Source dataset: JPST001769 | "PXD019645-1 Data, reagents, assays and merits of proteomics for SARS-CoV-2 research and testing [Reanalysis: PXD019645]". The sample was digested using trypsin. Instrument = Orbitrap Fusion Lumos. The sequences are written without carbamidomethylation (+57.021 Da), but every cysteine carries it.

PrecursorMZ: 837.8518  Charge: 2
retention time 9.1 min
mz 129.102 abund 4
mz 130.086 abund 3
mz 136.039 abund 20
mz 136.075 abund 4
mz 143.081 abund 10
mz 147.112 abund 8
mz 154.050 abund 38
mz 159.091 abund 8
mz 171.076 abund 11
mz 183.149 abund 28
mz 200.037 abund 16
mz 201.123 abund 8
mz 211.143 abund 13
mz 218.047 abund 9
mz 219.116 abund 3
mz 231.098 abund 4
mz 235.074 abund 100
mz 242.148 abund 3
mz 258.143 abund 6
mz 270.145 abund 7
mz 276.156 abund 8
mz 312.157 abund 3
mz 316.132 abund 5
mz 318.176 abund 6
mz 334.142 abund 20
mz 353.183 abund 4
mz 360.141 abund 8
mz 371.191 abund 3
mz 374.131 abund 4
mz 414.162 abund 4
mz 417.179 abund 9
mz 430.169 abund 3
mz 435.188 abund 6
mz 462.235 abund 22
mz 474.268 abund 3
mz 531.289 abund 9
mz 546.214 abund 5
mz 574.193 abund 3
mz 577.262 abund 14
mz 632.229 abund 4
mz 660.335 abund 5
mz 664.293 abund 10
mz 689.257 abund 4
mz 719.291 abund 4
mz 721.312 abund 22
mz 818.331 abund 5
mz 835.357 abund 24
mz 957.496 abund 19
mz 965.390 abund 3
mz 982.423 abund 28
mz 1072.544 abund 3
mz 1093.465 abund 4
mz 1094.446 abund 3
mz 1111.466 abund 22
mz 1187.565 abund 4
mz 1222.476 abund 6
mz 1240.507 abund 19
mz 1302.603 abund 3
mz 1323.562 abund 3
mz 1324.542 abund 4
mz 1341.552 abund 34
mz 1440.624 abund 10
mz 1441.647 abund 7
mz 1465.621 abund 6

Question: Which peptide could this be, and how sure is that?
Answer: SM[Oxidation]VTEEFNGSDWEK
How sure: 99%

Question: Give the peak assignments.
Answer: [(129.10, "y1-H2O"), (130.09, "y1-NH3"), (147.11, "y1"), (159.09, "immonium W"), (171.08, "b2-CH4SO"), (201.12, "int. VT"), (231.10, "int. TE"), (235.07, "b2"), (258.14, "y2-H2O"), (270.15, "b3-CH4SO"), (276.16, "y2"), (316.13, "b3-H2O"), (334.14, "b3"), (360.14, "int. TEE"), (371.19, "b4-CH4SO"), (374.13, "int. NGSD"), (417.18, "b4-H2O"), (435.19, "b4"), (462.24, "y3"), (577.26, "y4"), (664.29, "y5"), (721.31, "y6"), (818.33, "y7-NH3"), (835.36, "y7"), (965.39, "y8-NH3"), (982.42, "y8"), (1093.47, "y9-H2O"), (1094.45, "y9-NH3"), (1111.47, "y9"), (1240.51, "y10"), (1324.54, "y11-NH3"), (1341.55, "y11"), (1440.62, "y12")]

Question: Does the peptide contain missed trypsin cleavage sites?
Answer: No missed cleavages.

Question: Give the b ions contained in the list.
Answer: b2, b3 and b4.

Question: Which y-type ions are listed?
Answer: y1, y2, y3, y4, y5, y6, y7, y8, y9, y10, y11 and y12.